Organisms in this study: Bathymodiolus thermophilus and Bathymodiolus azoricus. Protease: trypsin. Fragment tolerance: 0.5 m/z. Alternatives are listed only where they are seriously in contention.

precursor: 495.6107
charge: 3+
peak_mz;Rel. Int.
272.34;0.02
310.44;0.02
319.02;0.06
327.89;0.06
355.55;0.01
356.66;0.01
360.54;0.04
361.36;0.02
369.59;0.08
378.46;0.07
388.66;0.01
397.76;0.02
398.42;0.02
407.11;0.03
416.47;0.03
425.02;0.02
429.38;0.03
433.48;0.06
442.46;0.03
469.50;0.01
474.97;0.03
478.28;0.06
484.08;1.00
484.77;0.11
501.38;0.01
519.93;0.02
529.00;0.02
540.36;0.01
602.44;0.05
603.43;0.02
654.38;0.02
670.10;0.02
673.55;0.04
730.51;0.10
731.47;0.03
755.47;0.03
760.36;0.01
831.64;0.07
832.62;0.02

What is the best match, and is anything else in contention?
TGRNPQTGATIQIK [0.99]

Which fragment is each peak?
602.44 [y5], 673.55 [y6], 730.51 [y7], 831.64 [y8], 416.47 [y8 2+], 529.00 [y10 2+], 429.38 [b4], 654.38 [b6], 327.89 [b6 2+], 755.47 [b7], 378.46 [b7 2+], 442.46 [b9 2+], 484.08 [b10-H2O 2+], 603.43 [y5 13C], 731.47 [y7 13C], 832.62 [y8 13C]

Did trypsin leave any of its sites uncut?
Cleavage did not occur after R3; the total is 1.

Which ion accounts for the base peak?
m/z 484.08: b10-H2O 2+, the first 10 residues (TGRNPQTGAT), charge 2+ after loss of water.

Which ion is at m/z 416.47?
The peak at m/z 416.47 comes from y8 2+, that is, the last 8 residues (TGATIQIK), charge 2+.

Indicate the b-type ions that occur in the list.
b4, b6, b7 and b9.